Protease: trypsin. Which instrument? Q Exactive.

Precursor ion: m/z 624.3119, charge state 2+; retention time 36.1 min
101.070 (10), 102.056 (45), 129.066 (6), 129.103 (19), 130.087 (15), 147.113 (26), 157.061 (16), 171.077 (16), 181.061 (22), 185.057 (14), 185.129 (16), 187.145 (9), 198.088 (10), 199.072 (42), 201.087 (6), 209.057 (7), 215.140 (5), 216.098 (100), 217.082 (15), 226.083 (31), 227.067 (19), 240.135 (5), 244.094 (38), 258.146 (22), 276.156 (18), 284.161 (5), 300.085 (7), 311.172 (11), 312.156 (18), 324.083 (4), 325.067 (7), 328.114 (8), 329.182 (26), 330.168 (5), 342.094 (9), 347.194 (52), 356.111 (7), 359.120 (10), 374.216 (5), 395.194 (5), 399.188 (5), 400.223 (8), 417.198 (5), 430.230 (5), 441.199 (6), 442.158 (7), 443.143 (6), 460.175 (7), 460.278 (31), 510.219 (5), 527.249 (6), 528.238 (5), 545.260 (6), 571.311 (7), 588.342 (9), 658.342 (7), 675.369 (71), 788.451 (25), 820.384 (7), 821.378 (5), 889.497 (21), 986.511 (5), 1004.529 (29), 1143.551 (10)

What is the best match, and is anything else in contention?
1) NEDTLSQIAEK, very high, 99%

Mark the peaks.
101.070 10 Q immonium
102.056 45 E immonium
129.066 6 n/a
129.103 19 y1-18
130.087 15 y1-17
147.113 26 y1
157.061 16 n/a
171.077 16 n/a
181.061 22 n/a
185.057 14 n/a
185.129 16 internal-IA
187.145 9 internal-TL-28
198.088 10 n/a
199.072 42 internal-DT-18
201.087 6 internal-AE
209.057 7 n/a
215.140 5 internal-TL
216.098 100 a2
217.082 15 internal-DT
226.083 31 b2-18
227.067 19 b2-17
240.135 5 n/a
244.094 38 b2
258.146 22 y2-18
276.156 18 y2
284.161 5 n/a
300.085 7 n/a
311.172 11 n/a
312.156 18 n/a
324.083 4 n/a
325.067 7 n/a
328.114 8 n/a
329.182 26 y3-18
330.168 5 y3-17
342.094 9 b3-17
347.194 52 y3
356.111 7 n/a
359.120 10 b3
374.216 5 n/a
395.194 5 n/a
399.188 5 n/a
400.223 8 internal-SQIA
417.198 5 internal-DTLS
430.230 5 internal-TLSQ
441.199 6 n/a
442.158 7 b4-18
443.143 6 b4-17
460.175 7 n/a
460.278 31 y4
510.219 5 n/a
527.249 6 n/a
528.238 5 n/a
545.260 6 n/a
571.311 7 y5-17
588.342 9 y5
658.342 7 y6-17
675.369 71 y6
788.451 25 y7
820.384 7 n/a
821.378 5 n/a
889.497 21 y8
986.511 5 y9-18
1004.529 29 y9
1143.551 10 n/a

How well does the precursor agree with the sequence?
Theoretical m/z = 624.3093, thus error = +4.1 ppm.